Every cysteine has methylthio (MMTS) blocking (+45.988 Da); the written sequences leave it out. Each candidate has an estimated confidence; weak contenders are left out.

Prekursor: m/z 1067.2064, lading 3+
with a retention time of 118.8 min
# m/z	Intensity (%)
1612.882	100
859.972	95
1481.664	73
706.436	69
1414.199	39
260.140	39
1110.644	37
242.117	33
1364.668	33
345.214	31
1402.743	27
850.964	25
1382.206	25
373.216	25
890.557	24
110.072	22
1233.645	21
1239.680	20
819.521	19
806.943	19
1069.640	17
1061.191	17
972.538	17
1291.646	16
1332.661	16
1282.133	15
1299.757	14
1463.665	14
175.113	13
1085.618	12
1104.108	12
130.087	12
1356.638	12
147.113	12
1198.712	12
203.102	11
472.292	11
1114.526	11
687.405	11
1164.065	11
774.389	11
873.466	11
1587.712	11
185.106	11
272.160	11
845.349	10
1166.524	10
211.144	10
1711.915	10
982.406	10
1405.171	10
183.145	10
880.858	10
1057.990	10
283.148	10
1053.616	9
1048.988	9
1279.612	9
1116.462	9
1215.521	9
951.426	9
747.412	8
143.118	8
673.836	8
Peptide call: TAVIDHHNYDISDPGQHTLIVADAENLLK
How sure: probable
Mods: none; Calculated mass: 3198.5946 Da; Error: +0.9 ppm; Explained intensity: 35%; Protein match: Dolichyl-diphosphooligosaccharide--protein glycosyltransferase 48 kDa subunit (DDOST, P48440); Organism: Gallus gallus; Precursor neutral mass: 3198.597 Da; Order not fixed by the main ion series: T1-V3, I4-H6, N8-D10, S12-D13, P14-H17, A22-D23, A24-L28
Matched peaks:
y1	147.11
y6	687.41
y8	873.47
y9	972.54
y10	1085.62
y11	1198.71
y12	1299.76
y16 2+	859.97
y23 2+	1282.13
b3	272.16
b7	774.39
b10	1166.52
b11	1279.61
b13	1481.66
b19 2+	1057.99
b20 2+	1114.53
b21 2+	1164.07
y1-NH3	130.09
y16-H2O 2+	850.96
b13-H2O	1463.67
b19-H2O 2+	1048.99
b26-H2O 2+	1405.17
parent-H2O 3+	1061.19
Imm-H	110.07
Another precursor seems to contribute: TTGIVM(ox)DSGDGVTHTVPIYEGYALPHAILR (3+, m/z 1067.21): b2 203.10, y6 706.44, y7 819.52, y8 890.56, y9 1053.62, y10 1110.64, y11 1239.68, y12 1402.74, y14 1612.88

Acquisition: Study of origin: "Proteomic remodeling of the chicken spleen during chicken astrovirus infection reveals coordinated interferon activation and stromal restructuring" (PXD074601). Biological source: Gallus gallus. Sample details: strain: specific-pathogen-free White Leghorn; material: spleen; time: 4 days post-infection. Digested with trypsin. MS/MS acquired on Q Exactive.